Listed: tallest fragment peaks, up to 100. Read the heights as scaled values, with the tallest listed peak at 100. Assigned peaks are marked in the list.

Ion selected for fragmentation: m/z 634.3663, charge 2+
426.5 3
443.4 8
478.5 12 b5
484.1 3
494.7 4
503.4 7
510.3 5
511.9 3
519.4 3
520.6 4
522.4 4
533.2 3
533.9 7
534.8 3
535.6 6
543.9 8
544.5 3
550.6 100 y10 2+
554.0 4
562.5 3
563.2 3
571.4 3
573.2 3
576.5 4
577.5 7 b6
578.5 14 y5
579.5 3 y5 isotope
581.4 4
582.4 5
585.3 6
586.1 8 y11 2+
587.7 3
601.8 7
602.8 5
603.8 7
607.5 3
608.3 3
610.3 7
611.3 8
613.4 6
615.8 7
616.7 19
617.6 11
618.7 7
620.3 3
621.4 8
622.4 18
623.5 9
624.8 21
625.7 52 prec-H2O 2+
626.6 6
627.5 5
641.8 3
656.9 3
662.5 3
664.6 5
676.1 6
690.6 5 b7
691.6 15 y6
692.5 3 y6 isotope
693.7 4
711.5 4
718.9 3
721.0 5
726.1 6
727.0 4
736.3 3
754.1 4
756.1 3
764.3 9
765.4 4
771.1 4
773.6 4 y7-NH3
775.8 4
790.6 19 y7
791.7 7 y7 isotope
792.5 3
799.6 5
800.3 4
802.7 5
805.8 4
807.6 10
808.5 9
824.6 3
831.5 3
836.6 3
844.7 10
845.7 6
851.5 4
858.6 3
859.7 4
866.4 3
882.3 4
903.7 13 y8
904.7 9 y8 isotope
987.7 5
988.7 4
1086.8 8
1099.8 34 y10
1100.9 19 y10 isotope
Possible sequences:
1) PAPVLVLNESTK: near certain, 99%
PTMs: none; Molecular formula: C57H98N14O18; Matched intensity: 42%; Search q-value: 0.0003

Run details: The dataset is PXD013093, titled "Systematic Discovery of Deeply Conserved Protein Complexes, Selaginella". Sampled organism(s): Selaginella moellendorffii. Sample details: run type: fraction series; material: green tissue; extract: native protein extract, size exclusion chromatography; fraction: SEC fraction 06. Cleaved with trypsin. The peptides were measured on Orbitrap Fusion Lumos. MS2 resolution: low (0.5 m/z tolerance).